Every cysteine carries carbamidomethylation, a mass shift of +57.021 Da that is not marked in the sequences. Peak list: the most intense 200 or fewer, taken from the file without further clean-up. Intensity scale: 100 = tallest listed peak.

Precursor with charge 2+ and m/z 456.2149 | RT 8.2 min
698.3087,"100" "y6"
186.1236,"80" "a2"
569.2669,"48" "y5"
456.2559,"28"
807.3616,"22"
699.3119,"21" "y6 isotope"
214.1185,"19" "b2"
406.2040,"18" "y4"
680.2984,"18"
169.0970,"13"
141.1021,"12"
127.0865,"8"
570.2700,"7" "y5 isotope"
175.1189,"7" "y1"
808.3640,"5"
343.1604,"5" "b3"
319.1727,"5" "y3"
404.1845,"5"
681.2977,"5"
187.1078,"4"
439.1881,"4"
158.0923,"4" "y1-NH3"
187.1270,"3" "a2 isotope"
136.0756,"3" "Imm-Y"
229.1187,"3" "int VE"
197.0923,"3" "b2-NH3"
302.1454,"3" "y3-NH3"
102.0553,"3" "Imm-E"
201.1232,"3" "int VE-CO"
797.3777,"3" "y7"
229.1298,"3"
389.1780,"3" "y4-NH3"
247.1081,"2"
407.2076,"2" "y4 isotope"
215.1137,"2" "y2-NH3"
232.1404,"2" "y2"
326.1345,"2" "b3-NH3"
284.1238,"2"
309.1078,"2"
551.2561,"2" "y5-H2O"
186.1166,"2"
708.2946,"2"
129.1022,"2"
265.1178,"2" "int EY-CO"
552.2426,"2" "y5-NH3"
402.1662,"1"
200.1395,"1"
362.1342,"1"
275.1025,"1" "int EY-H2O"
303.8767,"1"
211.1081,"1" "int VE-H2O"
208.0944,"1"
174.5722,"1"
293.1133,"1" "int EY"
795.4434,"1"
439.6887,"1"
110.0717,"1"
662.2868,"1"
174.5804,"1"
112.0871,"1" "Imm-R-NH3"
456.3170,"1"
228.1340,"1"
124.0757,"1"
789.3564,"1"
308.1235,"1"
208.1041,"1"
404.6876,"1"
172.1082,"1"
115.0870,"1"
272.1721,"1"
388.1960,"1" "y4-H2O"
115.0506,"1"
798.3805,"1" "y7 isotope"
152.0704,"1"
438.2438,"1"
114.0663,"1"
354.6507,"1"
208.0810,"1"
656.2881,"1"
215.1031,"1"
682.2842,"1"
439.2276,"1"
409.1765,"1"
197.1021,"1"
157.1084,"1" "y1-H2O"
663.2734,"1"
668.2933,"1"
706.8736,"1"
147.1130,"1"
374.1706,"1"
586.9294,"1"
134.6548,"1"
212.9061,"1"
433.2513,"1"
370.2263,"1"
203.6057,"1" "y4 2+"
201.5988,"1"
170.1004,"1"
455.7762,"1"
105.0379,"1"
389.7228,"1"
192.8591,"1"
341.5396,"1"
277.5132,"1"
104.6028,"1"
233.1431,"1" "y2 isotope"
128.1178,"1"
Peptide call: NVEYSSGR [near certain]
Modified residues: none | Bonds covered: 7 of 7 | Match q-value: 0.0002 | Measured neutral mass: 910.415 Da

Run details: Material from Homo sapiens was analysed. The digestion used trypsin. Setup: Q Exactive, HCD.